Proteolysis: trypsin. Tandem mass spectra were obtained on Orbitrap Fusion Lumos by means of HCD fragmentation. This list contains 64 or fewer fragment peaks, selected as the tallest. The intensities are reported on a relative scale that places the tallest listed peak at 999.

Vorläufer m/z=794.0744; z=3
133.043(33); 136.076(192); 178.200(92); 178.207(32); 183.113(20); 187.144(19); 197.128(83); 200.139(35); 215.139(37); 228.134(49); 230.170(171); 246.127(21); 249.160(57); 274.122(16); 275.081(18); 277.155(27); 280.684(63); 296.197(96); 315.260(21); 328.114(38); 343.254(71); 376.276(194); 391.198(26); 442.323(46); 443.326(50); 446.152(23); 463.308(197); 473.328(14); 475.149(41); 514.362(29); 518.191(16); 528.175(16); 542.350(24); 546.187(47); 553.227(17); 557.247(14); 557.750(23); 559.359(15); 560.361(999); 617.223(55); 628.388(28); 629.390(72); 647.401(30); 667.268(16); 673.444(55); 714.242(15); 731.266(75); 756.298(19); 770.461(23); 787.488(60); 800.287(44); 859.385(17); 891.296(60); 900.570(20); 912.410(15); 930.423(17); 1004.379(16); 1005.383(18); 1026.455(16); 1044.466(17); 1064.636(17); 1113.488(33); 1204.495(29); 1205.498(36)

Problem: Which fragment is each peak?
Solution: 376.276 is y1 +K[TMT6plex] | 463.308 is y2 +S | 560.361 is y3 +P | 280.684 is y3++ | 673.444 is y4 +I | 787.488 is y5 +N | 900.570 is y6 +L | 215.139 is b2 +LT | 859.385 is b8 | 930.423 is b9 +A | 1044.466 is b10 +N | 1204.495 is b11 +C[Carbamidomethyl] | 542.350 is y3-H2O | 770.461 is y5-NH3 | 197.128 is b2-H2O | 296.197 is b3-H2O | 912.410 is b9-H2O | 1026.455 is b10-H2O | 187.144 is a2 | 200.139 is int LN-CO | 228.134 is int LN | 246.127 is int C[Carbamidomethyl]I-CO | 249.160 is int IY-CO | 274.122 is int C[Carbamidomethyl]I | 275.081 is int NC[Carbamidomethyl] | 277.155 is int IY | 328.114 is int PDD | 391.198 is int YLN | 475.149 is int PDDM[Oxidation] | 546.187 is int PDDM[Oxidation]A | 617.223 is int PDDM[Oxidation]AA | 133.043 is imm(C(cam)) | 136.076 is imm(Y) | 230.170 is whole tag | 1205.498 is b11 isotope

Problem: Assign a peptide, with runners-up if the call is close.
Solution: LTVPDDM[Oxidation]AANC[Carbamidomethyl]IYLNIPSK[TMT6plex] - almost certain